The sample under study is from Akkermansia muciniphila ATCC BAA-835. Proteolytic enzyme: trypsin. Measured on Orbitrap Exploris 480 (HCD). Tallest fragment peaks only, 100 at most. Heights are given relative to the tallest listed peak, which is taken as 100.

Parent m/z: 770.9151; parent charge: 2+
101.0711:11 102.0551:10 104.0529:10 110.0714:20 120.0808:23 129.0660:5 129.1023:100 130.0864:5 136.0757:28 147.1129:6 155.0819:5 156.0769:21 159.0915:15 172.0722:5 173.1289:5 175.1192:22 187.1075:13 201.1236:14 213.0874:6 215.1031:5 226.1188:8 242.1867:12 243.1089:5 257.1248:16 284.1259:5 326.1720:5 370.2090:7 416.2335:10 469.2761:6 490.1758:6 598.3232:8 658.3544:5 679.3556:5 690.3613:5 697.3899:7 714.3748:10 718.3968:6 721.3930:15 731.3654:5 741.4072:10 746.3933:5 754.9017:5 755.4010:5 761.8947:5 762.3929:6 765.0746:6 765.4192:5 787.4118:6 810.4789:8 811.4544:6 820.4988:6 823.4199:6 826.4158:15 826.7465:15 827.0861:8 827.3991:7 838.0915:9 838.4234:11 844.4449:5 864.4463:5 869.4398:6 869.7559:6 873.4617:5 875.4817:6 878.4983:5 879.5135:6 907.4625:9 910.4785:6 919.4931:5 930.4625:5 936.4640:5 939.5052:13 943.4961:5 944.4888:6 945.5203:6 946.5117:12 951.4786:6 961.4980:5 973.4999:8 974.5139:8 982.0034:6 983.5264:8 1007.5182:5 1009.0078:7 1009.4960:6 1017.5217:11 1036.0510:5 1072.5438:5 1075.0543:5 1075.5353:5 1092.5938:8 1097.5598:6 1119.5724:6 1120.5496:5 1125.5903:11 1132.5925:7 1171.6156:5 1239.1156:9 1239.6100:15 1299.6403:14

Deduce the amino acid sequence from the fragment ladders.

Neutral mass 1539.816 Da (precursor m/z 770.9151, 2+).

y ladder from the C-terminus, baseline water + proton = 19.018:
y1 156.0769: +137.0591 = H
y2 257.1248: +101.0479 = T
y3 370.2090: +113.0842 = L/I
y4 469.2761: +99.0671 = V
y5 598.3232: +129.0471 = E
y6 697.3899: +99.0667 = V
y7 810.4789: +113.0890 = L/I
y8 939.5052: +129.0263 = E
y9 1125.5903: +186.0851 = W
y? 1299.6403: +174.0500 = a gap consistent with A + C, or S + S
Delta (MH+ - last y): 241.18 = a gap consistent with K + L/I

Start at 1.007 (a proton) and follow the b series from the N-terminus:
b2 242.1867: +241.1794 = a gap consistent with K + L/I
b? 416.2335: +174.0468 = a gap consistent with A + C, or S + S
b? 731.3654: +315.1319 = a gap consistent with E + W
b? 844.4449: +113.0795 = L/I
b? 943.4961: +99.0512 = V
b? 1072.5438: +129.0477 = E
b? 1171.6156: +99.0718 = V
Delta mass, final b ion to full peptide (MH+ minus water): 351.20 = residues left unassigned

Result: <gap 241.1794><gap 174.0468>WELVEVLTH, incomplete where a mass is shown. Read L as L or I.

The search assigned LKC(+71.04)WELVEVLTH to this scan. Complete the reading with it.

- LK: calculated 241.179, observed 241.1794
- C(+71.04): calculated 174.046, observed 174.0468
Whole peptide: calculated 1539.812 Da, measured 1539.816.

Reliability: 90%
Labelled peaks: 102.0551 immonium E, 110.0714 immonium H, 156.0769 y1, 159.0915 immonium W, 242.1867 b2, 257.1248 y2, 370.2090 y3, 416.2335 b3, 469.2761 y4, 490.1758 internal C(+71.04)WE, 598.3232 y5, 697.3899 y6, 714.3748 y11^2, 731.3654 b5, 761.8947 p-H2O^2, 762.3929 p-NH3^2, 810.4789 y7, 826.4158 b6-H2O, 827.3991 b6-NH3, 844.4449 b6, 939.5052 y8, 943.4961 b7, 1072.5438 b8, 1125.5903 y9, 1171.6156 b9, 1299.6403 y10